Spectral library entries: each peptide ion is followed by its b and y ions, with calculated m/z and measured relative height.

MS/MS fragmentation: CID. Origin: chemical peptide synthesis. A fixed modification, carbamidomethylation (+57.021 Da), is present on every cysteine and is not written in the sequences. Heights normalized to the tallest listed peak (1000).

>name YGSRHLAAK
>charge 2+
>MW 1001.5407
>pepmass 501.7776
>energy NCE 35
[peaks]
147.11;92 (y1),
218.15;286 (y2),
221.09;31 (b2),
289.19;275 (y3),
301.15;41 (b5^2),
308.12;10 (b3),
348.22;31 (y6^2),
357.69;92 (b6^2),
391.74;61 (y7^2),
393.21;755 (b7^2),
402.27;184 (y4),
420.25;214 (y8^2),
428.72;867 (b8^2),
464.23;173 (b4),
539.33;92 (y5),
601.28;235 (b5),
695.43;41 (y6),
714.37;469 (b6),
782.46;31 (y7),
785.41;877 (b7),
839.48;61 (y8),
856.44;1000 (b8)

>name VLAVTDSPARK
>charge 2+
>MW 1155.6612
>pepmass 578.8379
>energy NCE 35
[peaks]
213.16;250 (b2),
284.20;400 (b3),
303.21;10 (y2),
383.27;110 (b4),
387.71;100 (y7^2),
437.24;220 (y8^2),
471.30;220 (y4),
472.76;660 (y9^2),
484.31;50 (b5),
529.30;240 (y10^2),
558.34;740 (y5),
599.34;130 (b6),
673.36;350 (y6),
686.37;30 (b7),
774.41;1000 (y7),
873.48;260 (y8),
944.52;380 (y9),
1010.56;60 (b10)

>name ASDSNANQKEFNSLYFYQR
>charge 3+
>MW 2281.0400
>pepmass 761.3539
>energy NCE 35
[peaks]
303.18;30 (y2),
361.14;20 (b4),
388.69;10 (y5^2),
445.23;10 (y6^2),
458.71;20 (b9^2),
466.24;180 (y3),
475.18;30 (b5),
523.23;40 (b10^2),
546.22;60 (b6),
596.77;60 (b11^2),
613.31;460 (y4),
619.30;30 (y9^2),
653.79;140 (b12^2),
660.26;20 (b7),
683.82;20 (y10^2),
697.30;170 (b13^2),
747.87;70 (y11^2),
753.84;20 (b14^2),
776.37;1000 (y5),
788.32;40 (b8),
811.90;50 (y12^2),
835.38;190 (b15^2),
868.92;170 (y13^2),
889.46;190 (y6),
904.44;160 (y14^2),
908.91;100 (b16^2),
916.41;20 (b9),
961.46;120 (y15^2),
976.49;190 (y7),
990.44;50 (b17^2),
1004.98;100 (y16^2),
1045.45;70 (b10),
1054.47;100 (b18^2),
1062.49;130 (y17^2),
1090.53;110 (y8),
1192.52;40 (b11),
1237.60;20 (y9),
1306.57;20 (b12)

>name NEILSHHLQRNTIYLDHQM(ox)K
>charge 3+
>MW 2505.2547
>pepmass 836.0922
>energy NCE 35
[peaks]
244.09;31 (b2),
294.15;31 (y2),
357.18;250 (b3),
422.21;31 (y3),
470.26;62 (b4),
532.27;31 (y8^2),
557.29;31 (b5),
559.27;562 (y4),
582.79;62 (y9^2),
614.83;94 (b10^2),
671.85;156 (b11^2),
674.29;125 (y5),
694.35;94 (b6),
717.86;125 (y11^2),
722.38;281 (b12^2),
778.92;250 (b13^2),
781.89;156 (y12^2),
787.38;438 (y6),
860.45;188 (b14^2),
906.96;250 (y14^2),
916.99;125 (b15^2),
944.49;156 (b8),
950.44;281 (y7),
974.51;1000 (b16^2),
975.49;562 (y15^2),
1019.01;500 (y16^2),
1043.03;312 (b17^2),
1063.52;94 (y8),
1072.55;62 (b9),
1075.55;438 (y17^2),
1107.06;250 (b18^2),
1132.09;188 (y18^2),
1164.57;62 (y9),
1180.58;62 (b19^2)

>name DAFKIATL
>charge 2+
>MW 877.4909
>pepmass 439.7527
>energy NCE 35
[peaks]
132.10;60 (y1),
187.07;340 (b2),
233.15;160 (y2),
304.19;30 (y3),
334.14;150 (b3),
346.72;100 (y6^2),
374.21;50 (b7^2),
382.24;30 (y7^2),
417.27;90 (y4),
462.23;40 (b4),
545.37;350 (y5),
575.32;50 (b5),
646.36;200 (b6),
692.43;1000 (y6),
747.40;300 (b7)

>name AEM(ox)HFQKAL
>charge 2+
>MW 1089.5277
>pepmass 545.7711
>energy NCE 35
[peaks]
201.09;20 (b2),
203.14;50 (y2),
331.23;80 (y3),
348.12;20 (b3),
380.66;50 (b6^2),
444.71;190 (b7^2),
445.73;240 (y7^2),
459.29;50 (y4),
480.22;1000 (b8^2),
485.18;40 (b4),
510.25;10 (y8^2),
606.36;60 (y5),
632.25;70 (b5),
743.42;70 (y6),
760.31;190 (b6),
888.40;90 (b7),
890.46;20 (y7)

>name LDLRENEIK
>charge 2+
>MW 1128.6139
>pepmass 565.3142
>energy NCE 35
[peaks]
260.20;60 (y2),
435.72;10 (b7^2),
451.26;1000 (y7^2),
503.28;20 (y4),
508.77;10 (y8^2),
627.35;10 (b5),
870.43;140 (b7),
983.52;120 (b8)

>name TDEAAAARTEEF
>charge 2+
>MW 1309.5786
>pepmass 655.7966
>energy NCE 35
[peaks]
217.08;48 (b2),
295.13;96 (y2),
346.12;84 (b3),
393.69;181 (b8^2),
412.20;120 (y7^2),
417.16;120 (b4),
424.17;60 (y3),
444.21;36 (b9^2),
447.72;24 (y8^2),
483.24;60 (y9^2),
488.20;193 (b5),
508.74;120 (b10^2),
525.22;217 (y4),
547.76;133 (y10^2),
559.24;289 (b6),
573.26;1000 (b11^2),
605.27;60 (y11^2),
630.27;181 (b7),
681.32;313 (y5),
752.36;482 (y6),
786.37;277 (b8),
823.39;590 (y7),
887.42;108 (b9),
894.43;301 (y8),
965.47;157 (y9),
1016.46;494 (b10),
1094.51;145 (y10),
1145.51;169 (b11)